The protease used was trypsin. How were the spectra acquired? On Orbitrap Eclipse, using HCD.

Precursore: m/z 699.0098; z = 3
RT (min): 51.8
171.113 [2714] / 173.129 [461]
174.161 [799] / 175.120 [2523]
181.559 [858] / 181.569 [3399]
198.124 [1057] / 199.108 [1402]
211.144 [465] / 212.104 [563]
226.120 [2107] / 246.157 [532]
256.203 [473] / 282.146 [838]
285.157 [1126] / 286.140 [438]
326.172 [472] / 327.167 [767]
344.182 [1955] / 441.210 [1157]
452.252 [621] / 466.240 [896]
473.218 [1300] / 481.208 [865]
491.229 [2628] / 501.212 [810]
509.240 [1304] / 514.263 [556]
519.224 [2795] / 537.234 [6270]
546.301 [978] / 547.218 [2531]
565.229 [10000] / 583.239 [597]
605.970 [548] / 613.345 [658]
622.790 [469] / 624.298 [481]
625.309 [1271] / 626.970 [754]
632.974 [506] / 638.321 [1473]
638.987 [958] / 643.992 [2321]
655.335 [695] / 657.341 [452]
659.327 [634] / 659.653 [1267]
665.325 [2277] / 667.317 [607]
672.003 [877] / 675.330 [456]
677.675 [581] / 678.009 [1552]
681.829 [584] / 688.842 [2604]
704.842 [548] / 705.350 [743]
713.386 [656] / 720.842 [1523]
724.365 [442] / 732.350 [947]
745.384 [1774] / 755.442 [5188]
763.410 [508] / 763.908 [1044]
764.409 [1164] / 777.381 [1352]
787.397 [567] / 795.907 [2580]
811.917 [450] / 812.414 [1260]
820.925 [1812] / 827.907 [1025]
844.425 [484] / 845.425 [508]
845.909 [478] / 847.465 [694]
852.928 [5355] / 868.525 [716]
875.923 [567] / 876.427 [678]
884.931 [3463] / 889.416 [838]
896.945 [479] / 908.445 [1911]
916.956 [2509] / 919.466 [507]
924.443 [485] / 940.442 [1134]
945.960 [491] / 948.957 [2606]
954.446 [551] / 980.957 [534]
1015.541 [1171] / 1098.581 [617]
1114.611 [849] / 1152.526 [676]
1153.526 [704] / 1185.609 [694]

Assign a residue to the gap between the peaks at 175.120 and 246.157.
The residue mass of alanine (A) is 71.037, which matches the gap of 71.037.

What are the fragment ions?
175.120 is y1 +R | 246.157 is y2 +A | 889.416 is y7 | 720.842 is y11++ | 777.381 is y12++ +I | 827.907 is y13++ +T | 884.931 is y14++ +N | 948.957 is y15++ +Q | 632.974 is y15+++ | 665.325 is y16+++ +P | 199.108 is b2 +TP | 327.167 is b3 +Q | 441.210 is b4 +N | 613.345 is y5-CH4SO | 514.263 is y8-H2O++ | 688.842 is y11-CH4SO++ | 745.384 is y12-CH4SO++ | 795.907 is y13-CH4SO++ | 852.928 is y14-CH4SO++ | 875.923 is y14-H2O++ | 916.956 is y15-CH4SO++ | 940.442 is y15-NH3++ | 638.321 is b6-NH3 | 171.113 is a2 | 677.675 is parent-CH4SO+++ | 876.427 is y14-H2O++ isotope

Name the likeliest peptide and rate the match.
TPQNTITM(ox)FRPDK(ac)NM(ox)AR
Probability: 0.99